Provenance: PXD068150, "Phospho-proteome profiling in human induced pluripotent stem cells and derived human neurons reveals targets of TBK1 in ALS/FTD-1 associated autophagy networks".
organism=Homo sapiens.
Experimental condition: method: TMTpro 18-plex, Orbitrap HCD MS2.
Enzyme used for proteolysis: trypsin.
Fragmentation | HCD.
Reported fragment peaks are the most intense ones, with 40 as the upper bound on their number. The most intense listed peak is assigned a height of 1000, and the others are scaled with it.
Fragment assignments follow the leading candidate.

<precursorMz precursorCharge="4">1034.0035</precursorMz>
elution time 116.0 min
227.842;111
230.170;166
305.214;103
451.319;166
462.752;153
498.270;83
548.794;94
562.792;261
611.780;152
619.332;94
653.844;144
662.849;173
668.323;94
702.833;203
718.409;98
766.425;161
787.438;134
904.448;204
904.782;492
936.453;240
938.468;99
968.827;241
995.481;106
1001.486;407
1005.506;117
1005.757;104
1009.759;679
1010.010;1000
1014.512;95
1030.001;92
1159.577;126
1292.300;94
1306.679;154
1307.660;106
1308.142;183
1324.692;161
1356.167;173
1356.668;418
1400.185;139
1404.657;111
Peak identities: 451.319 = y1 | 766.425 = y4 | 1356.167 = y19(2+) | 904.448 = y19(3+) | 718.409 = b3 | 611.780 = b7(2+) | 668.323 = b8(2+) | 1014.512 = y12-17(2+) | 787.438 = b4-98 | 462.752 = b5-98(2+) | 498.270 = b6-98(2+) | 562.792 = b7-98(2+) | 619.332 = b8-98(2+) | 1324.692 = b9-98 | 1404.657 = b9-18 | 662.849 = b9-98(2+) | 702.833 = b9-18(2+) | 305.214 = intact tag | 904.782 = y19(3+) isotope | 1356.668 = y19(2+) isotope
Best hit: [TMTpro]-REQS[Phospho]HAEISPPAESGQAVEEC[Carbamidomethyl]K[TMTpro]EEGEEK[TMTpro] 0.90
Modifications: a TMTpro tag on the N-terminus, phosphorylation on S4, carbamidomethylation on C21, a TMTpro tag on K22 and a TMTpro tag on K28
Molecular formula: C151[13C]21H278N41[15N]6O65PS
Precursor error: -0.7 ppm
Bonds covered: 6 of 27
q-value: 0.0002
Species: Homo sapiens
Stretches of unproven order: R1-Q3, S4-E7, P10-E24, G25-E27